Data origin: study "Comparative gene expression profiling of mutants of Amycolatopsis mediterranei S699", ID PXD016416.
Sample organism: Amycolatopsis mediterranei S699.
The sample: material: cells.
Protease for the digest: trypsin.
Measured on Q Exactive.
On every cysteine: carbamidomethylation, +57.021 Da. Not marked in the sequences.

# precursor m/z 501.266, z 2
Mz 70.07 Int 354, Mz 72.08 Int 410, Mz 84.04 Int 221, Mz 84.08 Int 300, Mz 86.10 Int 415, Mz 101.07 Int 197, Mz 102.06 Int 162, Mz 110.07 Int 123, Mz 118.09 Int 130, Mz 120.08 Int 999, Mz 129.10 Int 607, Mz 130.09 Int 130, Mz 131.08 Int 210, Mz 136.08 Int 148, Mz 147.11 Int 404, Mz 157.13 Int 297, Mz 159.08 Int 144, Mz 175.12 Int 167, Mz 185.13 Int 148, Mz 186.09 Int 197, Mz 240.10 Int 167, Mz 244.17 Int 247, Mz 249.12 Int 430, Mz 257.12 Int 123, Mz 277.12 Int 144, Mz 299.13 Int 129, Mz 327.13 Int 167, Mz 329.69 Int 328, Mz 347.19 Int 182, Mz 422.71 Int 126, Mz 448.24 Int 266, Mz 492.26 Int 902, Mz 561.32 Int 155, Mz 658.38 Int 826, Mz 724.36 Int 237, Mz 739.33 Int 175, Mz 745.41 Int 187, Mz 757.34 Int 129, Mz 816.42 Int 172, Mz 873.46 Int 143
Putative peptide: QGASPLTAEK
Probability: 0.99
Modifications: none
Formula: C42H72N12O16
Monoisotopic mass: 1000.5189 Da
Source protein: AMP-binding domain protein (RAM_43600, A0A9R0P6D5)
Protein positions: 487-496
Precursor neutral mass: 1000.517 Da
Order not fixed by the main ion series: A8-E9
Fragment annotation:
70.07  immonium P
84.04  immonium E-H2O
84.08  immonium K-NH3
86.10  immonium L/I
101.07  a1
102.06  immonium E
129.10  y1-H2O
130.09  y1-NH3
131.08  internal AS-CO
147.11  y1
159.08  internal AS
186.09  b2
240.10  b3-NH3
257.12  b3
327.13  b4-NH3
329.69  y6^2
347.19  y3
448.24  y4
492.26  prec-H2O^2
561.32  y5
658.38  y6
745.41  y7
873.46  y9